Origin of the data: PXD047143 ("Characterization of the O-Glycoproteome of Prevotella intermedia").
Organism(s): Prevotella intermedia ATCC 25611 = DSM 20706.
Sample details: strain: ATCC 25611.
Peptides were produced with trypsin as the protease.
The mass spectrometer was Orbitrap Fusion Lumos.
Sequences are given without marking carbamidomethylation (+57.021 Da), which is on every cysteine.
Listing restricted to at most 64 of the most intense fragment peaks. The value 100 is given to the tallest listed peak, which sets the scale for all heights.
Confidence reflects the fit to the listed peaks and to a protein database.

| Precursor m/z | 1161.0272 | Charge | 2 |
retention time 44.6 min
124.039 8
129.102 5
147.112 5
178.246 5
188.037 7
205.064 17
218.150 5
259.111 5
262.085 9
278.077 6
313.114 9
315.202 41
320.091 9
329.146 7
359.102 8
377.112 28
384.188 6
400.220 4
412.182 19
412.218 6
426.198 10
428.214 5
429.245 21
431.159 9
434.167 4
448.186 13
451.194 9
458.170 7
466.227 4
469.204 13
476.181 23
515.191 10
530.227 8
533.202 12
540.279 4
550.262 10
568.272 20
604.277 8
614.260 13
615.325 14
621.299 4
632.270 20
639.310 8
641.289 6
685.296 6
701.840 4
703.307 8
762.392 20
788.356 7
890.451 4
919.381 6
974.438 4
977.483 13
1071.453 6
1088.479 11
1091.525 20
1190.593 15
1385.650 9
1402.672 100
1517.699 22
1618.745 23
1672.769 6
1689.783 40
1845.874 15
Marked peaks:
ion	m/z
y1	147.112
y2	218.150
y3	315.202
y4	429.245
y5	615.325
y6	762.392
y7	890.451
y8	977.483
y9	1091.525
y10	1190.593
y12	1402.672
y12^2+	701.840
y13	1517.699
y14	1618.745
y15	1689.783
y17	1845.874
b2	205.064
b3	262.085
b4	377.112
b5	476.181
b6	533.202
b7	632.270
b8	703.307
b10	919.381
y1-H2O	129.102
y4-NH3	412.218
y12-NH3	1385.650
y15-NH3	1672.769
b4-CH4SO	313.114
b4-H2O	359.102
b5-CH4SO	412.182
b5-H2O	458.170
b6-CH4SO	469.204
b6-H2O	515.191
b7-CH4SO	568.272
b7-H2O	614.260
b8-CH4SO	639.310
b8-H2O	685.296
a5	448.186
a7	604.277
int. M[+15.9949]GD	320.091
int. DVN	329.146
int. PDVN	426.198
int. PDVNSQ	641.289
Peptide: GM[+15.9949]GDVGVATDPDVNSQFWNPAK
P(correct): 0.99
Precursor mass error: -1.4 ppm
Backbone bonds with an ion: 19 of 21
Measured neutral mass: 2320.040 Da